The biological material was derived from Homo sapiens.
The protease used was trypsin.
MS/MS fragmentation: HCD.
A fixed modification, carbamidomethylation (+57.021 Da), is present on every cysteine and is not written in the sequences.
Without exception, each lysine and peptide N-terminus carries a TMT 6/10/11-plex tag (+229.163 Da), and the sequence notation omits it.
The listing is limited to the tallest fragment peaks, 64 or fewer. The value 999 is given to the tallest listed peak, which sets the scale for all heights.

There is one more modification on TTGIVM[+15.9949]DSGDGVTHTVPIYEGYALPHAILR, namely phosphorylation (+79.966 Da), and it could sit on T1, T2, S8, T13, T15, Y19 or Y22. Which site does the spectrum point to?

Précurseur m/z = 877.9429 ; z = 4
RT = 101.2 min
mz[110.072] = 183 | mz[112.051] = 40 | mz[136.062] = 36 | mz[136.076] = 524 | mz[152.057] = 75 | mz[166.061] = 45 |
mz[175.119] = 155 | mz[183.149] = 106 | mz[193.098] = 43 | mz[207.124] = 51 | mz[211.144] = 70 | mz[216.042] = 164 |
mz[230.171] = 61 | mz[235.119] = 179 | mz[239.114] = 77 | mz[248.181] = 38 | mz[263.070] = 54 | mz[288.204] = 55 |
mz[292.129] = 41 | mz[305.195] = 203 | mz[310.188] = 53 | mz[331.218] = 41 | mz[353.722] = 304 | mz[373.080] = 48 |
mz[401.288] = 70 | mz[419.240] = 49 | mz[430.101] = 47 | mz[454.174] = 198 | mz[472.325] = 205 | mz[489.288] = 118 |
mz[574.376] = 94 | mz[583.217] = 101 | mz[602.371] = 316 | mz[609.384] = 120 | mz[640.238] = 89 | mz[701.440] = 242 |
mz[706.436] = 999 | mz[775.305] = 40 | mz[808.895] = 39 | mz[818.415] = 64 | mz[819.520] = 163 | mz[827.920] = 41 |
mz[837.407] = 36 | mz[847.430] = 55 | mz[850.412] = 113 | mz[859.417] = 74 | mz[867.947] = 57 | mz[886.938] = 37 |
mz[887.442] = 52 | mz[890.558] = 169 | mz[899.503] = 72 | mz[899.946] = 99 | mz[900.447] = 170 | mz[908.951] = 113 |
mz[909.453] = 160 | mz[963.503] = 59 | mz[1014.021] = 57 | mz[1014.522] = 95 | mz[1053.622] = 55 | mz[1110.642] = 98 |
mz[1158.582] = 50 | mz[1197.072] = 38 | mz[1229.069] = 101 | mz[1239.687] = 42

Modification site Y19, peptide TTGIVM[+15.9949]DSGDGVTHTVPIY[+79.9663]EGYALPHAILR. Y19 fits y9 at 1053.622, y10 at 1110.642 and y11 at 1239.687; the alternative, Y22, fails to. The evidence from b15^2 at 859.417, b16^2 at 908.951 and b18^2 at 1014.021 fits Y19 and not T15. The fragment evidence, b15^2 at 859.417, b16^2 at 908.951 and b18^2 at 1014.021, agrees with Y19 but not with T13.

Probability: 90%
Annotated peaks: 110.07: imm H, 136.08: imm Y, 175.12: y1, 183.15: internal-PI-CO, 207.12: internal-PH-CO, 211.14: internal-PI, 216.04: imm Y(ph), 230.17: whole tag, 235.12: internal-PH, 239.11: internal-TH, 263.07: internal-M[+15.9949]D, 288.20: y2, 292.13: internal-GYA, 305.20: y5^2, 331.22: b1, 353.72: y6^2, 373.08: internal-Y[+79.9663]E, 401.29: y3, 419.24: internal-ALPH, 430.10: internal-Y[+79.9663]EG, 454.17: internal-PIY[+79.9663], 472.33: y4, 489.29: b3, 574.38: a4, 583.22: internal-PIY[+79.9663]E, 602.37: b4, 609.38: y5, 640.24: internal-PIY[+79.9663]EG, 701.44: b5, 706.44: y6, 808.90: b14^2, 819.52: y7, 850.41: b15-H2O^2, 859.42: b15^2, 890.56: y8, 899.50: b7-CH4SO, 899.95: b16-H2O^2, 900.45: b16-H2O^2 M+1, 908.95: b16^2, 909.45: b16^2 M+1, 963.50: b7, 1014.02: b18^2, 1014.52: b18^2 M+1, 1053.62: y9, 1110.64: y10, 1158.58: b10-CH4SO, 1239.69: y11